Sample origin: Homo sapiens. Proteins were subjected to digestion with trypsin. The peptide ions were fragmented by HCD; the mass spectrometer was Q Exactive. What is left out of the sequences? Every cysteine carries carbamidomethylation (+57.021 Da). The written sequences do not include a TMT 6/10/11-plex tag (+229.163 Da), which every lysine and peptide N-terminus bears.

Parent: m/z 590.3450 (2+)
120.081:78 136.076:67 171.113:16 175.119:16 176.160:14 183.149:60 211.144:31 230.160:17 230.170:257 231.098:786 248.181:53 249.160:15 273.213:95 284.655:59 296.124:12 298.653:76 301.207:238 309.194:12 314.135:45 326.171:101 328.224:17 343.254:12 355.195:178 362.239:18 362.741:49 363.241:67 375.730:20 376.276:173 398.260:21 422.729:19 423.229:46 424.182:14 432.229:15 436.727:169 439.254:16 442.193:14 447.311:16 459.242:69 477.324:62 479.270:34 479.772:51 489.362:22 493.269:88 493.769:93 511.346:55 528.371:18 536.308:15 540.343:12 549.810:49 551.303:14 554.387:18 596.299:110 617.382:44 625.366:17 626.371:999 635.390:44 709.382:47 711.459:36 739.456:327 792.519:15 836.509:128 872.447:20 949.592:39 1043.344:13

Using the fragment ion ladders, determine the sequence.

Precursor record: m/z 590.3450 | charge 2+ | neutral mass 1178.675 Da.

b series, N-terminal residue first, counted from a proton (1.007):
b1 301.207: +300.200 = A with the terminal +229.16
b2 398.260: +97.053 = P
b3 511.346: +113.086 = L/I
b4 626.371: +115.025 = D
b5 739.456: +113.085 = L/I
b6 836.509: +97.053 = P
b7 949.592: +113.083 = L/I
Subtract the last b ion from the whole peptide (MH+, less water): 212.08 = perhaps D + P (order unknown)

That gives APLDLPL{212.08}; these steps do not settle the rest. L stands for leucine or isoleucine, which have the same mass.

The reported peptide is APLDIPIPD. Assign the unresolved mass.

212.08: PD, 212.080 by calculation
The whole peptide comes to 1178.675 Da, against 1178.675 measured.

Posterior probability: 0.99
Explained peaks:
| m/z | ion |
|---|---|
| 231.098 | y2 |
| 301.207 | b1 |
| 398.260 | b2 |
| 511.346 | b3 |
| 626.371 | b4 |
| 739.456 | b5 |
| 836.509 | b6 |
| 949.592 | b7 |
| 326.171 | y3-H2O |
| 423.229 | y4-H2O |
| 536.308 | y5-H2O |
| 273.213 | a1 |
| 711.459 | a5 |
| 183.149 | int PL-CO |
| 211.144 | int PL |
| 439.254 | int PLDI |
| 230.170 | cleaved tag |